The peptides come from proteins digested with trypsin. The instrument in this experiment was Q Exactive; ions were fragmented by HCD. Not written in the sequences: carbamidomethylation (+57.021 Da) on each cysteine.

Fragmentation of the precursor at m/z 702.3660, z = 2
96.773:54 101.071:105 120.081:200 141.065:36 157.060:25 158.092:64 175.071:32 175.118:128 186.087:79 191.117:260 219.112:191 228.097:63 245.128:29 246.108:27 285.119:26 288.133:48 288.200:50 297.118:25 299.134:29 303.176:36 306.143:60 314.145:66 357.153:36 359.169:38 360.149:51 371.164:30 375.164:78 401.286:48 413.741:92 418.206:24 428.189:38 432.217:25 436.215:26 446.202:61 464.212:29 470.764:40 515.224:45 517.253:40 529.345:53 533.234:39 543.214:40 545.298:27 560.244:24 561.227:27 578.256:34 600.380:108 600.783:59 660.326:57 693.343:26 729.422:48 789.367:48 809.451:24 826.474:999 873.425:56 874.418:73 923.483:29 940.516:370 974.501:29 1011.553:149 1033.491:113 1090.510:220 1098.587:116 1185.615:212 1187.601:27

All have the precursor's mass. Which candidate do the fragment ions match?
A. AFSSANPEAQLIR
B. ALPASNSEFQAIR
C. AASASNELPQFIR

AFSSANPEAQLIR, listed as A.

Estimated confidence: 99%
Fragment matches:
mz,ion
101.071,immonium Q
120.081,immonium F
157.060,SS-H2O internal
158.092,y1-NH3+
175.071,SS internal
175.118,y1+
186.087,AN internal
191.117,a2+
219.112,b2+
228.097,SSA-H2O internal
246.108,SSA internal
288.133,b3-H2O+
288.200,y2+
306.143,b3+
360.149,SSAN internal
375.164,b4-H2O+
401.286,y3+
413.741,y7++
436.215,a5+
446.202,b5-H2O+
464.212,b5+
470.764,y8++
529.345,y4+
560.244,b6-H2O+
561.227,b6-NH3+
578.256,b6+
600.380,y5+
729.422,y6+
809.451,y7-NH3+
826.474,y7+
923.483,y8-NH3+
940.516,y8+
1011.553,y9+
1098.587,y10+
1185.615,y11+